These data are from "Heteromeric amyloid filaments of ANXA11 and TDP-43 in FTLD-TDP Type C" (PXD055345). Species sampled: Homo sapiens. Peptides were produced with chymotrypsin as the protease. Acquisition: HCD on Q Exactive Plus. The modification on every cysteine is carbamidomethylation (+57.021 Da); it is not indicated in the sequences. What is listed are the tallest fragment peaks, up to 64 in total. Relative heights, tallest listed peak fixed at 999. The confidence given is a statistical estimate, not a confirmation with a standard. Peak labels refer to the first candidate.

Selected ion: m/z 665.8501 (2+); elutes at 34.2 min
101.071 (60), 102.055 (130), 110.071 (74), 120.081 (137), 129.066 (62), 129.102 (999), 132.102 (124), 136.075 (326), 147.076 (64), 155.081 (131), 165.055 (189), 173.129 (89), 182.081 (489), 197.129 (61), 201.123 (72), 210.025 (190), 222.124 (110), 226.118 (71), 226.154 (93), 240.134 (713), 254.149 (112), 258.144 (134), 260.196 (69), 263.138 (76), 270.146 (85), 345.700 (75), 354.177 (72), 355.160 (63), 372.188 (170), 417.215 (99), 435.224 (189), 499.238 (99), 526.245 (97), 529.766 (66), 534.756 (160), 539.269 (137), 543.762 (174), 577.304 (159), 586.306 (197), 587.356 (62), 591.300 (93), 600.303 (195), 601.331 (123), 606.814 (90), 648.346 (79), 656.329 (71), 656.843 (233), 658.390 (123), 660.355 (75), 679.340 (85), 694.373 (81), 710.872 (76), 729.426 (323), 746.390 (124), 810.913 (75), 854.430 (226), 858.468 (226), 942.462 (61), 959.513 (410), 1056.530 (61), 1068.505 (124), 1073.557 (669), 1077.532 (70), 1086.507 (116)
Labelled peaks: 132.102 = y1 +L, 587.356 = y5, 658.390 = y6 +A, 729.426 = y7 +A, 858.468 = y8 +E, 959.513 = y9 +T, 1073.557 = y10 +N, 601.331 = y11^2 +K, 258.144 = b2 +EK, 372.188 = b3 +N, 1086.507 = b10, 543.762 = b10^2, 600.303 = b11^2 +I, 1056.530 = y10-NH3, 240.134 = b2-H2O, 354.177 = b3-H2O, 355.160 = b3-NH3, 499.238 = b9-H2O^2, 1068.505 = b10-H2O, 534.756 = b10-H2O^2, 591.300 = b11-H2O^2, 102.055 = a1, 656.843 = parent-H2O^2
First choice: EKNTEAARDAIL
Reliability: confident
Formula: C55H95N17O21
Monoisotopic mass: 1329.6888 Da
Precursor mass error: -2.4 ppm
Matched intensity: 45%
Source protein: Vigilin (HDLBP, Q00341)
Taxon: Homo sapiens
Neutral mass: 1329.686 Da